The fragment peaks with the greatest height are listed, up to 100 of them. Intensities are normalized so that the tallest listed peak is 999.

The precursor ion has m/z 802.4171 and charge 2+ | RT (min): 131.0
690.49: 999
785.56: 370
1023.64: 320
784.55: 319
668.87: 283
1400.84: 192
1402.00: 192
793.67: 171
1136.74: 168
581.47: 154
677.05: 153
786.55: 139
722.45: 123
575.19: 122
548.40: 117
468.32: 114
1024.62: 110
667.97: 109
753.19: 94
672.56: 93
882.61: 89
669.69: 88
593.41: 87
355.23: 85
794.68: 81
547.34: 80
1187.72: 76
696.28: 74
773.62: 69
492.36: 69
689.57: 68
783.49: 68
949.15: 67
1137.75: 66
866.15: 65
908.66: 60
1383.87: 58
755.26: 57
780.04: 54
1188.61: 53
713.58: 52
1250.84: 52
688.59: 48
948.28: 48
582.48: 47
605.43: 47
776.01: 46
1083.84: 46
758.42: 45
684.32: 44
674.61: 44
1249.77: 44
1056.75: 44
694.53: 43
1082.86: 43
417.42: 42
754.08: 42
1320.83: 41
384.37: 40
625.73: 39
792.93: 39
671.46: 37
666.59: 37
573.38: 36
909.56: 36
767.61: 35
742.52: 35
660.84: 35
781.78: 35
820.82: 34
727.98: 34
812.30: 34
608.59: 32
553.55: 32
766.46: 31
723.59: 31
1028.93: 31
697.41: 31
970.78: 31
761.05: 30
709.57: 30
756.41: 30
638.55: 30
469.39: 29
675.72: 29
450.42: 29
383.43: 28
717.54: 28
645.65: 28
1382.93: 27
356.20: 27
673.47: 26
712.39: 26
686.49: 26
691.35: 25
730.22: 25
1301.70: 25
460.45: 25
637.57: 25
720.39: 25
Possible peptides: {"GIIAILDDAC[+71.0371]MNVGK": "75%", "none of these": "25%"}
Precursor neutral mass: 1602.820 Da
Fragment annotation: y4 417.42, y5 548.40, y6 722.45, y9 1023.64, y10 1136.74, y11 1249.77, y12 1320.83, b4 355.23, b5 468.32, b6 581.47, b9 882.61, b10 1056.75, b11 1187.72, b12 1301.70, b13 1400.84, b5-H2O 450.42, b13-NH3 1383.87, a6 553.55, b4 13C 356.20, b5 13C 469.39, b6 13C 582.48, y6 13C 723.59, y9 13C 1024.62, y10 13C 1137.75, b11 13C 1188.61, b13 13C 1402.00

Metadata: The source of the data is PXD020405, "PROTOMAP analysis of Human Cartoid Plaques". The sample comes from Homo sapiens. Sample conditions: material: carotid atherosclerotic plaque tissue; clinical group: carotid atherosclerosis; method: SDS-PAGE in-gel tryptic digest, label-free LC-MS/MS; fraction: gel band 5. Protease used: trypsin. The fragments were produced by CID. Fragments were measured at unit resolution, so match them within 0.5 m/z.